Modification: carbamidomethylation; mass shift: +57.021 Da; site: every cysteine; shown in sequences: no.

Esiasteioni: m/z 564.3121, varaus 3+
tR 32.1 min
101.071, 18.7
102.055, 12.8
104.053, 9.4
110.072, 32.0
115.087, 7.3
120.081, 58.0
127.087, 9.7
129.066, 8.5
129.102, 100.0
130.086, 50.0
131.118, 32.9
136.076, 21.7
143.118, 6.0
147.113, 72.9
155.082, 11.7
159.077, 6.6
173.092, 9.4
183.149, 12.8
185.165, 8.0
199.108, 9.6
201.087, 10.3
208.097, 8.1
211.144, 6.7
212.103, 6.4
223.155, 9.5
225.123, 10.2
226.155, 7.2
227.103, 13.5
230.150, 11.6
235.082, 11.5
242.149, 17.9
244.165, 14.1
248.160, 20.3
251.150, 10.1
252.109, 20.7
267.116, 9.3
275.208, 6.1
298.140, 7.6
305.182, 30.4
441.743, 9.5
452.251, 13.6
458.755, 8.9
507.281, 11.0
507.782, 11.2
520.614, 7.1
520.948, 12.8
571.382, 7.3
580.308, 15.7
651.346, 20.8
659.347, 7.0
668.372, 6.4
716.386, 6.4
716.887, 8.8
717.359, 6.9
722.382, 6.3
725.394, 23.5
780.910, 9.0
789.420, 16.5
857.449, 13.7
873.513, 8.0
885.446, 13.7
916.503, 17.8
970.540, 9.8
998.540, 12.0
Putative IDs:
1. IQNTKRDLAAGAFGTK, 99%
Mods: none
Chemical formula: C73H123N23O23
Theoretical neutral mass: 1689.9162 Da
Precursor error: -1.0 ppm
Matched intensity: 51%
Bonds covered: 10 of 15
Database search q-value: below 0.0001
From protein: Helicase-like transcription factor (Hltf, Q6PCN7)
Residues: 967-982
Organism: Mus musculus
Measured neutral mass: 1689.914 Da
Order not shown by the fragments: T4-L8, G11-A12
Peak labels:
y1 147.11
y2 248.16
y3 305.18
y4 452.25
y6 580.31
y7 651.35
y8 722.38
y13^2 668.37
y14^2 725.39
y15^2 789.42
b2 242.15
y1-H2O 129.10
y1-NH3 130.09
y2-H2O 230.15
y14-H2O^2 716.39
y14-NH3^2 716.89
y15-NH3^2 780.91
b2-NH3 225.12
imm(Q) 101.07
imm(F) 120.08

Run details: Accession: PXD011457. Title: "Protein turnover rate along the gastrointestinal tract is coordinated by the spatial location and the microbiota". The biological material was derived from Mus musculus. The digest was prepared with trypsin. Fragmented using HCD.